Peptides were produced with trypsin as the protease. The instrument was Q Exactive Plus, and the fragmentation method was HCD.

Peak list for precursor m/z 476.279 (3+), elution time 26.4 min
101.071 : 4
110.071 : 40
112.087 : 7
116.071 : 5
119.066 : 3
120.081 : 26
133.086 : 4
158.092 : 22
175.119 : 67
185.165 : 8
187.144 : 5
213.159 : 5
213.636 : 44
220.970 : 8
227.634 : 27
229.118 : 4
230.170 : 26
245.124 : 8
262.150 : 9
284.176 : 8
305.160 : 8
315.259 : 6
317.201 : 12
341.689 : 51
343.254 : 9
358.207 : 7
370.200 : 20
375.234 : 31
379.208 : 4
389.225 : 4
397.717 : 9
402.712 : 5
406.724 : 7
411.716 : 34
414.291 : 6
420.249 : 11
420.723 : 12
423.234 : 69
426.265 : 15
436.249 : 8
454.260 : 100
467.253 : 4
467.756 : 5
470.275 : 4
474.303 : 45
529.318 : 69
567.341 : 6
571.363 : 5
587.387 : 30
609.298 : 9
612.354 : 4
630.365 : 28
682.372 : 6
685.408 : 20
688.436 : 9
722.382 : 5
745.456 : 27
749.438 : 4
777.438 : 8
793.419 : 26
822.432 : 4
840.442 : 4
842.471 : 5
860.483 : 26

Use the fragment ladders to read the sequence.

For precursor m/z 476.279 and charge 3+: neutral mass 1425.815 Da.

We read the y series from the C-terminus, starting from water plus a proton (19.018):
y1 175.119: +156.101 = R
y2 262.150: +87.031 = S
y3 375.234: +113.084 = L/I
y4 474.303: +99.069 = V
y5 587.387: +113.084 = L/I
y6 688.436: +101.049 = T
y7 745.456: +57.020 = G
y8 860.483: +115.027 = D
What is left from the last y ion to MH+: 566.34 = a stretch that the mass alone does not identify

b ions in order from the N-terminus, measured from a proton (1.007):
b1 317.201: +316.194 = S with the terminal +229.16
b2 454.260: +137.059 = H
b3 567.341: +113.081 = L/I
b4 682.372: +115.031 = D
b6 840.442: +158.070 = a gap that fits A + S, or G + T (order open)

Record: peptide [TMT6plex]-SHLDGTLVLSR, matched; mass 1425.814 Da, calculated. Note that the steps do not separate L from I.

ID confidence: 99%
Interpreted peaks:
  175.12 y1
  262.15 y2
  375.23 y3
  474.30 y4
  587.39 y5
  688.44 y6
  745.46 y7
  860.48 y8
  317.20 b1
  454.26 b2
  227.63 b2^2+
  567.34 b3
  284.18 b3^2+
  682.37 b4
  341.69 b4^2+
  370.20 b5^2+
  840.44 b6
  420.72 b6^2+
  158.09 y1-NH3
  245.12 y2-NH3
  358.21 y3-NH3
  842.47 y8-H2O
  436.25 b2-H2O
  822.43 b6-H2O
  411.72 b6-H2O^2+
  426.27 a2
  470.28 prec-H2O^3+
  185.17 internal LV-CO
  213.16 internal LV
  229.12 internal LD
  110.07 imm(H)
  112.09 imm(R-NH3)
  230.17 tag ion